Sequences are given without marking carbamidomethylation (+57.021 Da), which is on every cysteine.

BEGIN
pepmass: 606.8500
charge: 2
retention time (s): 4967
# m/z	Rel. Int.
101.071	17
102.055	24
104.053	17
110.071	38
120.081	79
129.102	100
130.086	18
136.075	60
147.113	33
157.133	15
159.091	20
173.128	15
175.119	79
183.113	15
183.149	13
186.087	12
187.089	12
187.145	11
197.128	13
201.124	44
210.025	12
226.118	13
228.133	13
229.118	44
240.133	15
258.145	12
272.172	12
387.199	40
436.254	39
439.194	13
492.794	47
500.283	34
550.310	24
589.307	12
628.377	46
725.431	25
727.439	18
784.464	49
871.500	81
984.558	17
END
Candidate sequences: {"IDISGVKLPDR": "confident"}
PTMs: none | Elemental formula: C53H93N15O17 | Mass error: -1.6 ppm | Intensity explained: 48% | From protein: Large ribosomal subunit protein eL6 (DPMN_010615, A0A9D4RZ92) | Position in protein: 124-134 | Observed mass: 1211.685 Da | Order not fixed by the main ion series: P9-D10
Identified fragments: 175.119 y1 +R, 387.199 y3 +PD, 500.283 y4 +L, 628.377 y5 +K, 727.439 y6 +V, 784.464 y7 +G, 871.500 y8 +S, 436.254 y8^2, 492.794 y9^2 +I, 550.310 y10^2 +D, 229.118 b2 +ID, 201.124 a2, 240.133 internal ISG-H2O, 258.145 internal ISG

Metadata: The analysed material came from Dreissena rostriformis bugensis. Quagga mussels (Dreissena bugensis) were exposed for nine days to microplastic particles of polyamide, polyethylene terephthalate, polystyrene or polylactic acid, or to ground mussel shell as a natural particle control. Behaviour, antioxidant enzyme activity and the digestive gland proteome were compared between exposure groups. Sample conditions: material: digestive gland. The proteins were cleaved with trypsin. MS used: Q Exactive HF-X.